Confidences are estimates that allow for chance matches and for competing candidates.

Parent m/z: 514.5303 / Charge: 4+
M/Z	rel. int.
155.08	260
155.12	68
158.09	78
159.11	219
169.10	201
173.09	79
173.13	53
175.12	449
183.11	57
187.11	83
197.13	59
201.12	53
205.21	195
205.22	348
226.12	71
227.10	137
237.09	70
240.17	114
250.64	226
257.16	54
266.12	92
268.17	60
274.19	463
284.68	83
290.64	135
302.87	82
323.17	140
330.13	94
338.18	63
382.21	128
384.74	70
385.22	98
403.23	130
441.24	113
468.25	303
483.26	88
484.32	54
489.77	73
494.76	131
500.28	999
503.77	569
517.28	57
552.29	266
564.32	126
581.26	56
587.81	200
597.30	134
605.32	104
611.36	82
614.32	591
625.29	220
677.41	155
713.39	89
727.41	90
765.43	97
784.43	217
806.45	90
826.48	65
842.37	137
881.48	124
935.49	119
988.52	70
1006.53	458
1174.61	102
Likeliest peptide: HQK[+57.0215]IIEEAPAPGINPEVR (70%); alternatively none of these (30%)
Marked peaks: 500.28: y4; 614.32: y5; 503.77: b8^2; 274.19: y2; 1006.53: b8; 175.12: y1; 468.25: b7^2; 552.29: b9^2; 155.08: internal-PG; 250.64: y4^2; 784.43: y7; 169.10: internal-AP; 587.81: b10^2; 677.41: b5; 323.17: internal-PAPG; 227.10: internal-PE; 597.30: y5-NH3; 494.76: b8-H2O^2; 403.23: y3; 382.21: internal-PGIN; 564.32: b4; 881.48: y8; 935.49: b7; 441.24: y8^2; 1174.61: b10; 385.22: y3-H2O; 330.13: internal-EEA; 266.12: b2; 727.41: y6; 806.45: b6; 483.26: y4-NH3; 158.09: y1-NH3; 226.12: internal-APG; 988.52: b8-H2O; 268.17: internal-PGI; 257.16: y2-NH3

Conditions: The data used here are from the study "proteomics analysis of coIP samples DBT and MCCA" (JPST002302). Material from Mus musculus was analysed. Conditions of this sample: treatment: anti-MCCA antibody pull-down. Enzymatic digestion was performed using trypsin. MS instrument: Q Exactive | fragmentation: HCD.